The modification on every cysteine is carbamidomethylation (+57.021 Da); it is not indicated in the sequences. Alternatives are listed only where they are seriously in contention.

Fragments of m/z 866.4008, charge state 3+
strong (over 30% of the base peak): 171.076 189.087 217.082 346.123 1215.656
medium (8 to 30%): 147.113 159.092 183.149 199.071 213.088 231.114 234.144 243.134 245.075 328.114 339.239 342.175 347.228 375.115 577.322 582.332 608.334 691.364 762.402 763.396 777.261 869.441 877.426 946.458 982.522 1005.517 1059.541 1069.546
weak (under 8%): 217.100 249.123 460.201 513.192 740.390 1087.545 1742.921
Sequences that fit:
* TDEFSEWDSDGIPLKDAGGTEISK [high]
Modifications: none | Formula: C112H169N27O44 | Precursor error: -0.4 ppm | Bonds covered: 11 of 23 | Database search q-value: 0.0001 | Protein's organism: Madurella mycetomatis
Peak annotations: y1 +K 147.113 | y2 +S 234.144 | y3 +I 347.228 | y5 +TE 577.322 | y7 +GG 691.364 | y8 +A 762.402 | y9 +D 877.426 | y10 +K 1005.517 | y12 +PL 1215.656 | y12++ 608.334 | b2 +TD 217.082 | b3 +E 346.123 | b2-H2O 199.071 | b3-H2O 328.114 | a2 189.087 | EI internal 243.134 | DE internal 245.075 | PLK internal 339.239 | DSDG internal 375.115 | imm W 159.092

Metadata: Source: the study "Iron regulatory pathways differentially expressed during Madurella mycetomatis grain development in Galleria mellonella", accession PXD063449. Origin (species): Madurella mycetomatis. Conditions of this sample: strain: MM55; material: mycelia; treatment: iron limitation; time: 7 days; medium: iron-deplete yeast nitrogen base with glucose and glutamine, pH 6.5; extract: SDS lysate, FASP tryptic digest. Enzyme: trypsin. The spectra come from Q Exactive, and fragmentation was by HCD.